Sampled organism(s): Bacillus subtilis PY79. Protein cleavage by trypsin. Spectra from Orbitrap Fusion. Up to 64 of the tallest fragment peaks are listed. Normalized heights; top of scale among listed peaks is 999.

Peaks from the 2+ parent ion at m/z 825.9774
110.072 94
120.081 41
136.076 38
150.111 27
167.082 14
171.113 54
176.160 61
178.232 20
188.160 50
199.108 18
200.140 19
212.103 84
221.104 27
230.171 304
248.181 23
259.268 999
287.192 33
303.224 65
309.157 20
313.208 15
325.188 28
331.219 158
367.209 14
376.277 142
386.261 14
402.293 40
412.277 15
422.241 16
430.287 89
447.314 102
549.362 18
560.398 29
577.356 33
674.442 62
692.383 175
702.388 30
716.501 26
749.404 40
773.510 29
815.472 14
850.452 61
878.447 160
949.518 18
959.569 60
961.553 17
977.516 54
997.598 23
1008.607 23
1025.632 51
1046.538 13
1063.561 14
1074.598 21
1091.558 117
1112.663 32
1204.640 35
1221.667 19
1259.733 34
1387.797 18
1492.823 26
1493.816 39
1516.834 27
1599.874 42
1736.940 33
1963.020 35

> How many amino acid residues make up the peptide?
11 residues.

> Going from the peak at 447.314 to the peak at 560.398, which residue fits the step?
The peaks are 113.084 apart, matching leucine or isoleucine (L/I) with residue mass 113.084.

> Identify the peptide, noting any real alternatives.
  [+229.1629]-TVFN[+0.9840]GEVNIAK[+229.1629], almost certain, 99%

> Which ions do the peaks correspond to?
  230.171 cleaved tag
  692.383 b4
  878.447 b6
  331.219 b1
  376.277 y1
  1091.558 b8
  447.314 y2
  430.287 b2
  303.224 a1
  674.442 y4
  850.452 a6
  959.569 y7
  977.516 b7
  120.081 Imm-F
  749.404 b5
  402.293 a2
  1204.640 b9
  577.356 b3
  560.398 y3
  773.510 y5
  1074.598 y8
  1221.667 y9
  549.362 a3
  949.518 a7
  412.277 b2-H2O
  1063.561 a8

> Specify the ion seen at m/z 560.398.
Identity of m/z 560.398: y3 - the last 3 residues (IAK), charge 1+.

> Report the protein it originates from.
Probable metallo-hydrolase YhfI (yhfI, O07607), residues 227 to 237.

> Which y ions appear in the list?
y1, y2, y3, y4, y5, y7, y8 and y9.